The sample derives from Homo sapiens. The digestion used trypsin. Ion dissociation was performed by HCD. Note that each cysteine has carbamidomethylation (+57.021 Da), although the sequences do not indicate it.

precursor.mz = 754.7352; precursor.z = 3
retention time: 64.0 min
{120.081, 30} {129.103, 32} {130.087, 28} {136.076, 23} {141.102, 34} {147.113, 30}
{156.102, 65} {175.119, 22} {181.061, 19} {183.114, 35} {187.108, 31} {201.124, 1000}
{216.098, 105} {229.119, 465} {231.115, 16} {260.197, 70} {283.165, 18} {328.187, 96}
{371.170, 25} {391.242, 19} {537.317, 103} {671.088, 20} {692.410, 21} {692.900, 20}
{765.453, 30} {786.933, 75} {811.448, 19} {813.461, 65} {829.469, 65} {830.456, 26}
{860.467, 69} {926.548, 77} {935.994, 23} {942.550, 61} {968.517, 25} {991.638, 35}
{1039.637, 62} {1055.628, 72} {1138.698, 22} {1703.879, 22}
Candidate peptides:
* DIVSQFGMETVILHTALM(ox)LK (75%)
* DIVSQFGM(ox)ETVILHTALMLK (25%)
Too few site-determining ions to place the modification firmly.
Explained peaks (first sequence): imm. F = 120.081, y1-H2O = 129.103, y1-NH3 = 130.087, y1 = 147.113, internal-VS = 187.108, a2 = 201.124, internal-SQ = 216.098, b2 = 229.119, y2 = 260.197, b3 = 328.187, y6 = 692.410, y12++ = 692.900, y14++ = 786.933, y7-H2O = 811.448, y7 = 829.469, y15++ = 860.467, y8 = 942.550, y9-CH4SO = 991.638, y9 = 1055.628